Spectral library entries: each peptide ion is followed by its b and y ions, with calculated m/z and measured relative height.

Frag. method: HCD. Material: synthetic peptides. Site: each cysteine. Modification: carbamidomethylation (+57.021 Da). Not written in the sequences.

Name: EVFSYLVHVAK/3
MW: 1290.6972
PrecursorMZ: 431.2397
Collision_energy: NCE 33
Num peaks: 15
147.113 26 y1
218.150 27 y2
227.642 11 y4^2
229.118 18 b2
277.176 4 y5^2
317.218 38 y3
333.719 25 y6^2
415.250 35 y7^2
454.277 86 y4
458.766 32 y8^2
532.300 5 y9^2
553.346 100 y5
666.430 97 y6
829.493 28 y7
916.525 24 y8

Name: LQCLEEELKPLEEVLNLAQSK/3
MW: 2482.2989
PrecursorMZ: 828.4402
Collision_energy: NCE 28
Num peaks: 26
147.113 4 y1
234.145 10 y2
242.150 61 b2
362.203 10 y3
402.181 27 b3
433.241 12 y4
515.265 6 b4
546.325 5 y5
644.307 4 b5
660.367 19 y6
670.875 22 y12^2
734.922 13 y13^2
773.452 21 y7
806.400 9 b13^2
855.985 11 y15^2
872.520 8 y8
902.392 9 b7
920.507 15 y16^2
985.028 31 y17^2
1001.563 8 y9
1015.477 9 b8
1041.570 31 y18^2
1121.585 100 y19^2
1130.605 9 y10
1340.742 20 y12
1468.837 3 y13

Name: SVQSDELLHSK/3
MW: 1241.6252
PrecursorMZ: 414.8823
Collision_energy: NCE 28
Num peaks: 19
147.113 37 y1
186.106 1 y3^2
187.108 70 b2
234.145 68 y2
242.648 4 y4^2
299.190 5 y5^2
315.166 9 b3
363.711 8 y6^2
371.204 100 y3
421.224 17 y7^2
464.740 42 y8^2
484.288 84 y4
528.770 14 y9^2
578.304 2 y10^2
597.372 56 y5
646.268 2 b6
726.414 34 y6
841.441 34 y7
928.473 30 y8

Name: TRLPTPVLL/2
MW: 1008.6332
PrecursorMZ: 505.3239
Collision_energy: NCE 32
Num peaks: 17
132.102 12 y1
234.650 1 b4^2
245.186 28 y2
258.156 2 b2
285.174 2 b5^2
333.700 19 b6^2
371.240 3 b3
383.235 9 b7^2
439.777 2 b8^2
441.307 3 y4
468.293 1 b4
542.355 1 y5
569.341 37 b5
639.408 1 y6
666.393 1 b6
765.462 100 b7
878.546 18 b8

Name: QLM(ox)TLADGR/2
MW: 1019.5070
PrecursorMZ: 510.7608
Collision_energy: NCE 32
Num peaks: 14
175.119 7 y1
232.140 100 y2
242.150 11 b2
266.148 2 y5^2
347.167 22 y3
389.185 4 b3
390.189 4 y7^2
418.204 73 y4
446.731 1 y8^2
490.233 1 b4
531.289 45 y5
632.336 80 y6
779.372 34 y7
892.456 4 y8

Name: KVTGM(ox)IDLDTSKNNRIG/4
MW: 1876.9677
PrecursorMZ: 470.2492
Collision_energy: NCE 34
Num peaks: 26
189.123 5 y2
228.171 8 b2
267.141 24 b5^2
329.218 9 b3
345.224 5 y3
351.206 15 y6^2
381.197 2 b7^2
386.240 81 b4
394.722 29 y7^2
445.246 78 y8^2
449.241 3 y12^3
459.267 20 y4
495.252 2 b9^2
498.252 2 y13^3
502.760 87 y9^2
533.275 59 b5
559.302 93 y10^2
573.310 63 y5
616.815 100 y11^2
646.359 10 b6
673.357 25 y12^2
701.405 21 y6
761.386 15 b7
788.437 21 y7
889.485 12 y8
1004.512 10 y9

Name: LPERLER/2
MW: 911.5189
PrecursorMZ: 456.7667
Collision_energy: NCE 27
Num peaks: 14
175.119 100 y1
211.144 7 b2
287.177 57 y4^2
304.162 12 y2
340.187 4 b3
351.698 9 y5^2
400.225 75 y6^2
417.246 11 y3
496.288 9 b4
573.347 4 y4
609.372 4 b5
702.389 5 y5
738.414 76 b6
799.442 6 y6